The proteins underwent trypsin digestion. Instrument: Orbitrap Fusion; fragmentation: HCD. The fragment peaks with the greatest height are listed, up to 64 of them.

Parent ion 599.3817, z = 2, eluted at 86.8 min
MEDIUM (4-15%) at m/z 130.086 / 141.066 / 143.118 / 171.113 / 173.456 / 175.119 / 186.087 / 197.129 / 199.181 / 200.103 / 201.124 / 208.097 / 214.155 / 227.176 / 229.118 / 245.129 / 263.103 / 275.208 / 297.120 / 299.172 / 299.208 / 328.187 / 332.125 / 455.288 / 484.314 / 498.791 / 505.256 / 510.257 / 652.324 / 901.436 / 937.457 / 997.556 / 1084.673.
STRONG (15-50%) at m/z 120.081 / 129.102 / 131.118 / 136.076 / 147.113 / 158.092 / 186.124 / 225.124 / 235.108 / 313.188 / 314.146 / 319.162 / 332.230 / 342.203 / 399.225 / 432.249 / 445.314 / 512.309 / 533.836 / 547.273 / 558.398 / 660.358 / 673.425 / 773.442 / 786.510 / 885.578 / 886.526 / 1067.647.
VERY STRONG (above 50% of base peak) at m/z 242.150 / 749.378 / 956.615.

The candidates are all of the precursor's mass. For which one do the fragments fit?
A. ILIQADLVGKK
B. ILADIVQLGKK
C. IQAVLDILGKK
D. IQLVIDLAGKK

It's C: IQAVLDILGKK.

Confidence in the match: firm
Identified fragments: 147.11 y1, 275.21 y2, 332.23 y3, 445.31 y4, 558.40 y5, 673.43 y6, 786.51 y7, 885.58 y8, 956.62 y9, 1084.67 y10, 242.15 b2, 313.19 b3, 129.10 y1-H2O, 130.09 y1-NH3, 1067.65 y10-NH3, 533.84 y10-H2O++, 225.12 b2-NH3, 214.16 a2, 143.12 internal-AV-CO, 171.11 internal-AV, 186.12 internal-GK, 199.18 internal-IL-CO, 200.10 internal-QA, 201.12 internal-LD-CO, 227.18 internal-IL, 229.12 internal-LD, 299.17 internal-QAV, 299.21 internal-LGK, 328.19 internal-VLD, 342.20 internal-LDI, 399.23 internal-AVLD, 455.29 internal-LDIL
Likely also present: NAQLLIDIGDK, charge 2, m/z 600.34; its peaks: 186.09 b2, 314.15 b3, 319.16 y3, 432.25 y4, 547.27 y5, 660.36 y6, 773.44 y7, 886.53 y8